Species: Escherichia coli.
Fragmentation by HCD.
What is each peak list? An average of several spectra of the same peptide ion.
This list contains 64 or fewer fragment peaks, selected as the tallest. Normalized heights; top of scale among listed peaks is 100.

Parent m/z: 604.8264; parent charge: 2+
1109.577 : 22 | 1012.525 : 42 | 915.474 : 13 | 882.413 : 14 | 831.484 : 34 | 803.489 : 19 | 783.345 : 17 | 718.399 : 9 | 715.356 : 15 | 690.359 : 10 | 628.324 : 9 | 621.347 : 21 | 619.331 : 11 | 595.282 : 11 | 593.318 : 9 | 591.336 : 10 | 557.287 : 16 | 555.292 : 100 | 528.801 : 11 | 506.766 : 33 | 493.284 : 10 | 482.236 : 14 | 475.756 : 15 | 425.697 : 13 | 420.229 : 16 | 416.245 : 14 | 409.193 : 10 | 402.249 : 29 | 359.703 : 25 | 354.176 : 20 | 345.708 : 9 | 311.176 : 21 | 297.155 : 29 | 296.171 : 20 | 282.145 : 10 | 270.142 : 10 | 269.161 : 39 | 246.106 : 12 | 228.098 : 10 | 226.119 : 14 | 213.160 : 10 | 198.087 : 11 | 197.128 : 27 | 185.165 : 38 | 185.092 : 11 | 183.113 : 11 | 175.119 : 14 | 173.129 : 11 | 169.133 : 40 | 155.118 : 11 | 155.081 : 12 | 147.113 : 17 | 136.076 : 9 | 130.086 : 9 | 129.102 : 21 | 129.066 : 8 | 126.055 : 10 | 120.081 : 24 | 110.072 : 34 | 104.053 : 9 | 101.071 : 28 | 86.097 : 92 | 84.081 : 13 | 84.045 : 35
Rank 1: VPPSLSAHC(cam)LK (99%)
Chemical formula: C53H89N15O15S
Theoretical neutral mass: 1207.6383 Da
Protein: Magnesium-transporting ATPase, P-type 1 (mgtA, P0ABB8)
Order taken from the database: S4-L5, C9-L10
Interpreted peaks:
  84.081 immonium K-17
  86.097 immonium L/I
  110.072 immonium H
  129.102 y1-18
  130.086 y1-17
  147.113 y1
  169.133 a2
  197.128 b2
  282.145 int. PPS
  420.229 y3
  506.766 y9^2
  555.292 y10^2
  557.287 y4
  628.324 y5
  715.356 y6
  915.474 y8
  1012.525 y9
  1109.577 y10